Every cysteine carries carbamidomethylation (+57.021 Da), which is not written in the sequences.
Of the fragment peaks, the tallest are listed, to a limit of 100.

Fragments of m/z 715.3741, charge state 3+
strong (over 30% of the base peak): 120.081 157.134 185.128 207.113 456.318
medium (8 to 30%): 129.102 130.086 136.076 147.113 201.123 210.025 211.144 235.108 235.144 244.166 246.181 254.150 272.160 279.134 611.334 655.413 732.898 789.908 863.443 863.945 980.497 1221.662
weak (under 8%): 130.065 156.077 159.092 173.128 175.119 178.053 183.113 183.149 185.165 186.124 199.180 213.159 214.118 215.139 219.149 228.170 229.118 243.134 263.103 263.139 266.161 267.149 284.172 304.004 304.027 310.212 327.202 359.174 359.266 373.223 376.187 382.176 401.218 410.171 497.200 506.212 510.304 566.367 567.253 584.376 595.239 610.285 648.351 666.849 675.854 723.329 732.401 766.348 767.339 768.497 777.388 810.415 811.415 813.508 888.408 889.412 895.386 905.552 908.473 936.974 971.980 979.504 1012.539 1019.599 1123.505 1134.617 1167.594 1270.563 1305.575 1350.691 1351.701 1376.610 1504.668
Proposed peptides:
* AISFFDLESDNHLAQPLVK | 99%
Theoretical neutral mass: 2143.0950 Da | Precursor mass error: +2.6 ppm | Intensity explained: 72% | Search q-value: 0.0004 | Precursor neutral mass: 2143.100 Da | Order taken from the database: A1-I2
Interpreted peaks:
m/z 147.113: y1 +K
m/z 246.181: y2 +V
m/z 359.266: y3 +L
m/z 456.318: y4 +P
m/z 584.376: y5 +Q
m/z 655.413: y6 +A
m/z 768.497: y7 +L
m/z 905.552: y8 +H
m/z 1019.599: y9 +N
m/z 510.304: y9++
m/z 1134.617: y10 +D
m/z 1221.662: y11 +S
m/z 611.334: y11++
m/z 1350.691: y12 +E
m/z 675.854: y12++
m/z 732.401: y13++ +L
m/z 789.908: y14++ +D
m/z 863.443: y15++ +F
m/z 936.974: y16++ +F
m/z 980.497: y17++ +S
m/z 185.128: b2 +AI
m/z 272.160: b3 +S
m/z 1376.610: b12
m/z 129.102: y1-H2O
m/z 130.086: y1-NH3
m/z 228.170: y2-H2O
m/z 666.849: y12-H2O++
m/z 971.980: y17-NH3++
m/z 254.150: b3-H2O
m/z 401.218: b4-H2O
m/z 157.134: a2
m/z 244.166: a3
m/z 173.128: int(IS-CO)
m/z 183.113: int(IS-H2O)
m/z 183.149: int(PL-CO)
m/z 185.165: int(LV-CO)
m/z 201.123: int(IS)
m/z 207.113: int(SF-CO)
m/z 211.144: int(PL)
m/z 213.159: int(LV)
m/z 215.139: int(LE-CO)
m/z 229.118: int(DL)
m/z 235.108: int(SF)
m/z 243.134: int(LE)
m/z 263.103: int(FD)
m/z 310.212: int(PLV)
m/z 376.187: int(FDL)
m/z 382.176: int(SFF)
m/z 410.171: int(FFD)
m/z 497.200: int(SFFD)
m/z 120.081: imm F
m/z 732.898: y13++ isotope
m/z 863.945: y15++ isotope
m/z 1351.701: y12 isotope

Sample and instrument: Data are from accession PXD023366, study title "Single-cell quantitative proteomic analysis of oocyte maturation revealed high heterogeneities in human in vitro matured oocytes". The sample material stems from Homo sapiens. Sample details: material: oocyte (single cell); time: metaphase II; treatment: in vivo maturation. Peptides were generated by digestion with trypsin. The spectra come from Q Exactive HF, and fragmentation was by HCD.